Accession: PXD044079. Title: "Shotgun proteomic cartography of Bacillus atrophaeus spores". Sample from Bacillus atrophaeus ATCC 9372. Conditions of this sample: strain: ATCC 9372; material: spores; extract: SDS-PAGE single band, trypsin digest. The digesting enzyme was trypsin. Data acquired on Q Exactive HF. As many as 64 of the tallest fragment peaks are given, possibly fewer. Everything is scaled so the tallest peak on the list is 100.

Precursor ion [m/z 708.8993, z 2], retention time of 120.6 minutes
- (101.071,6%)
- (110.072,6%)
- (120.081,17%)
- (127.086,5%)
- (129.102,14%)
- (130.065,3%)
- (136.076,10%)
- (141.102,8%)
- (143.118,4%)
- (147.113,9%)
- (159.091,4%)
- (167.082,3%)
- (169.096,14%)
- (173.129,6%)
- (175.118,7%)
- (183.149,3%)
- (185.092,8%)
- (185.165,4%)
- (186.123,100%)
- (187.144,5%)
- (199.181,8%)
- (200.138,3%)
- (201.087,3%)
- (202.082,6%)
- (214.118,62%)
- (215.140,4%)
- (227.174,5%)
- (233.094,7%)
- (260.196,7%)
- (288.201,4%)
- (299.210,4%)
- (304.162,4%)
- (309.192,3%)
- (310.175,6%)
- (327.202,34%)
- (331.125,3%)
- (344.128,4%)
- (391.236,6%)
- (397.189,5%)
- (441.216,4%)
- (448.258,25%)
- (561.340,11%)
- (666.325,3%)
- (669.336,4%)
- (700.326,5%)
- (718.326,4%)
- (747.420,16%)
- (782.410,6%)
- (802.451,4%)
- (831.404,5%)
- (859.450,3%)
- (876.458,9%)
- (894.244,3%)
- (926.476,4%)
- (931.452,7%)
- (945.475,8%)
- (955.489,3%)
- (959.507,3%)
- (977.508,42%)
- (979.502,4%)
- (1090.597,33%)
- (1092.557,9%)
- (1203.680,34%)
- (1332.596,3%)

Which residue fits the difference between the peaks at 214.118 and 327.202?
Here the gap is 113.084, a match for leucine or isoleucine (L/I) with its residue mass of 113.084.

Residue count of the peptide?
The peptide is 12 residues long.

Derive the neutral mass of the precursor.
1415.784 Da. Working: subtract the proton mass 1.00728 from the m/z, then multiply by 2.

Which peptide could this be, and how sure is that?
NVLLTEWLGMLK
Confidence: high

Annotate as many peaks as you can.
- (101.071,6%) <unknown>
- (110.072,6%) <unknown>
- (120.081,17%) <unknown>
- (127.086,5%) <unknown>
- (129.102,14%) <y1-H2O>
- (130.065,3%) <unknown>
- (136.076,10%) <unknown>
- (141.102,8%) <unknown>
- (143.118,4%) <unknown>
- (147.113,9%) <y1>
- (159.091,4%) <Imm-W>
- (167.082,3%) <unknown>
- (169.096,14%) <unknown>
- (173.129,6%) <unknown>
- (175.118,7%) <unknown>
- (183.149,3%) <unknown>
- (185.092,8%) <unknown>
- (185.165,4%) <unknown>
- (186.123,100%) <a2>
- (187.144,5%) <internal-LT-CO>
- (199.181,8%) <internal-LL-CO>
- (200.138,3%) <unknown>
- (201.087,3%) <unknown>
- (202.082,6%) <unknown>
- (214.118,62%) <b2>
- (215.140,4%) <internal-LT>
- (227.174,5%) <internal-LL>
- (233.094,7%) <unknown>
- (260.196,7%) <y2>
- (288.201,4%) <unknown>
- (299.210,4%) <a3>
- (304.162,4%) <unknown>
- (309.192,3%) <b3-H2O>
- (310.175,6%) <b3-NH3>
- (327.202,34%) <b3>
- (331.125,3%) <unknown>
- (344.128,4%) <unknown>
- (391.236,6%) <y3>
- (397.189,5%) <unknown>
- (441.216,4%) <unknown>
- (448.258,25%) <y4>
- (561.340,11%) <y5>
- (666.325,3%) <unknown>
- (669.336,4%) <unknown>
- (700.326,5%) <unknown>
- (718.326,4%) <unknown>
- (747.420,16%) <y6>
- (782.410,6%) <unknown>
- (802.451,4%) <unknown>
- (831.404,5%) <unknown>
- (859.450,3%) <unknown>
- (876.458,9%) <y7>
- (894.244,3%) <unknown>
- (926.476,4%) <unknown>
- (931.452,7%) <unknown>
- (945.475,8%) <unknown>
- (955.489,3%) <unknown>
- (959.507,3%) <y8-H2O>
- (977.508,42%) <y8>
- (979.502,4%) <unknown>
- (1090.597,33%) <y9>
- (1092.557,9%) <unknown>
- (1203.680,34%) <y10>
- (1332.596,3%) <unknown>